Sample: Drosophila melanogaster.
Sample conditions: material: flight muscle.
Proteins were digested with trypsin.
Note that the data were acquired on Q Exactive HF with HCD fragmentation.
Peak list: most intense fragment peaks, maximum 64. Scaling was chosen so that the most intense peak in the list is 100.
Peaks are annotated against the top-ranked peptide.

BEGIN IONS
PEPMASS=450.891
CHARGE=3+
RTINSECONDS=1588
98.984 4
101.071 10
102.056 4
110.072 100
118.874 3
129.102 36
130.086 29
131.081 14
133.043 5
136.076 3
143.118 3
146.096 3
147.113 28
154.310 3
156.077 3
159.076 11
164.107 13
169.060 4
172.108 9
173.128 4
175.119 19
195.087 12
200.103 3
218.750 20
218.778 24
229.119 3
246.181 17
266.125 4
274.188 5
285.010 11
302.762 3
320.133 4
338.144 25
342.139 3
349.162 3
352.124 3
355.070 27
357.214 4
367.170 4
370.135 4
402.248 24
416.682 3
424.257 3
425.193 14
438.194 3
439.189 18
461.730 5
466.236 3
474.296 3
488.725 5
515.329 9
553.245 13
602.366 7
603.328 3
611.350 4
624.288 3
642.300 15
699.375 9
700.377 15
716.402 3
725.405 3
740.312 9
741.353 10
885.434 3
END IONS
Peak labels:
- 147.113: y1 +K
- 246.181: y2 +V
- 474.296: y4 +VE
- 611.350: y5 +H
- 725.405: y6 +N
- 885.434: y7 +C(+57.02)
- 195.087: b2 +HG
- 266.125: b3 +A
- 367.170: b4 +T
- 466.236: b5 +V
- 740.312: b7 +C(+57.02)N
- 439.189: b8²⁺ +H
- 488.725: b9²⁺ +V
- 553.245: b10²⁺ +E
- 129.102: y1-H2O
- 130.086: y1-NH3
- 357.214: y3-H2O
- 349.162: b4-H2O
- 102.056: E immonium
- 110.072: H immonium
- 133.043: C(cam) immonium
Peptide call: HGATVC(+57.02)NHVEVK, firm, 99%
PTMs: carbamidomethylation on C6; Monoisotopic mass: 1349.6510 Da; Bonds covered: 10 of 11; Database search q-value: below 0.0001; From protein: Glycerol-3-phosphate dehydrogenase (Gpo1, Q7K569); Protein positions: 233-244; Neutral mass: 1349.651 Da; Residues the ladder does not order: H1-G2